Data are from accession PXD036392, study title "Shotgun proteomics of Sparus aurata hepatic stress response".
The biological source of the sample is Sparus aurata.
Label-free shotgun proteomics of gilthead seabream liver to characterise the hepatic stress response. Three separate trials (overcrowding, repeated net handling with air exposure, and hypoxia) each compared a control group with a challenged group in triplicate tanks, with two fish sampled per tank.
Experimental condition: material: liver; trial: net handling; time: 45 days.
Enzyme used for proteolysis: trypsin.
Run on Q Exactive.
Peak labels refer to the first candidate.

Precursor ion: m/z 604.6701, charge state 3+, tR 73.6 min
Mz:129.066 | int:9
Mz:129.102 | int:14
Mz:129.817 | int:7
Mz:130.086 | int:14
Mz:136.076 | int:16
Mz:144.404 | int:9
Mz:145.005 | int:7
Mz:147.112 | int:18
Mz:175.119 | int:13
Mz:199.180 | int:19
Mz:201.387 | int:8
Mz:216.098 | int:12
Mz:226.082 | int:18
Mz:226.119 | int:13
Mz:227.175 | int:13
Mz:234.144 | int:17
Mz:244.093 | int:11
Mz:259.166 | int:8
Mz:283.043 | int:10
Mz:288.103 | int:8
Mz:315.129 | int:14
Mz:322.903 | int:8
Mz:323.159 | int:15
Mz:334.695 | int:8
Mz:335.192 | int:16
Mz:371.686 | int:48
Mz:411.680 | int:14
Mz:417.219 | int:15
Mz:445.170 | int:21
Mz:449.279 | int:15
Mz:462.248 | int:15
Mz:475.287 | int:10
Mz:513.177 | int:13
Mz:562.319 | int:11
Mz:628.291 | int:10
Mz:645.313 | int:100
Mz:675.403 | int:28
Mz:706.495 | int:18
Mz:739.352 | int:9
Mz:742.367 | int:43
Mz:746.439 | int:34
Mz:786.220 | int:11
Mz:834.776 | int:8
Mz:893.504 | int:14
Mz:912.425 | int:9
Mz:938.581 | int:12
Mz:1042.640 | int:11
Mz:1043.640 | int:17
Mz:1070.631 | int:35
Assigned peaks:
- 645.313: y6
- 371.686: y7²⁺
- 742.367: y7
- 1070.631: b9
- 199.180: a2
- 706.495: b6
- 136.076: immonium Y
- 417.219: y4
- 323.159: y6²⁺
- 227.175: b2
- 175.119: y1
- 938.581: b8-H2O
- 1042.640: a9
- 628.291: y6-NH3
- 129.066: int GA
Possible identities:
  ILIRPIYSNPPMNGAR 0.90
Modified residues: none; Elemental formula: C81H134N24O21S; Precursor mass error: +0.5 ppm; Share of listed intensity explained: 46%; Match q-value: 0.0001; Protein match: Aspartate aminotransferase (GOT2, A0A671UCE4); Residues: 308-323; Species: Sparus aurata; Order taken from the database: I3-I6, Y7-N9, P11-M12, N13-A15